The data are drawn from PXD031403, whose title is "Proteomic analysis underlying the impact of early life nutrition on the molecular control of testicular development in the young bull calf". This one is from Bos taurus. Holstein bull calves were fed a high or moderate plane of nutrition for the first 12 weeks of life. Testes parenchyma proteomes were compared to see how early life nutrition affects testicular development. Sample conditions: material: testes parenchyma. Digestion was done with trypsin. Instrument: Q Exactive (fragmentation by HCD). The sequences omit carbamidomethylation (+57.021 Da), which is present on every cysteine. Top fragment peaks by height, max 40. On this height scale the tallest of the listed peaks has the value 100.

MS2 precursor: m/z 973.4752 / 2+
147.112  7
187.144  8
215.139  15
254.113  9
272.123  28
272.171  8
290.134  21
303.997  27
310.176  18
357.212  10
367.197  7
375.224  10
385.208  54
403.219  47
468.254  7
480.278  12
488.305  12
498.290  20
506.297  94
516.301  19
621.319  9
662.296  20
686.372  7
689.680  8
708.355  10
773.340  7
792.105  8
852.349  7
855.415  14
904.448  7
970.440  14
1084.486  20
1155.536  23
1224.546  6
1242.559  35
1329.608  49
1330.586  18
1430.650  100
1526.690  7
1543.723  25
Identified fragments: {"y1 +K": 147.112, "y2 +Y": 310.176, "y4 +PV": 506.297, "y5 +D": 621.319, "y6 +S": 708.355, "y7 +F": 855.415, "y8 +D": 970.440, "y9 +N": 1084.486, "y10 +A": 1155.536, "y11 +S": 1242.559, "y12 +S": 1329.608, "y13 +T": 1430.650, "y14 +I": 1543.723, "b3 +TST": 290.134, "b4 +L": 403.219, "b5 +I": 516.301, "y11-H2O": 1224.546, "y14-NH3": 1526.690, "b3-H2O": 272.123, "b4-H2O": 385.208, "b5-H2O": 498.290, "b7-H2O": 686.372, "a4": 375.224, "a5": 488.305, "internal-TL-CO": 187.144, "internal-TL": 215.139}
Proposed peptide: TSTLITSSANDFSDPVYK [high, 99%]
Calculated mass: 1944.9317 Da
Bonds covered: 14 of 17
Neutral mass: 1944.936 Da
Residues whose order the peaks leave open: T1-T3, P15-V16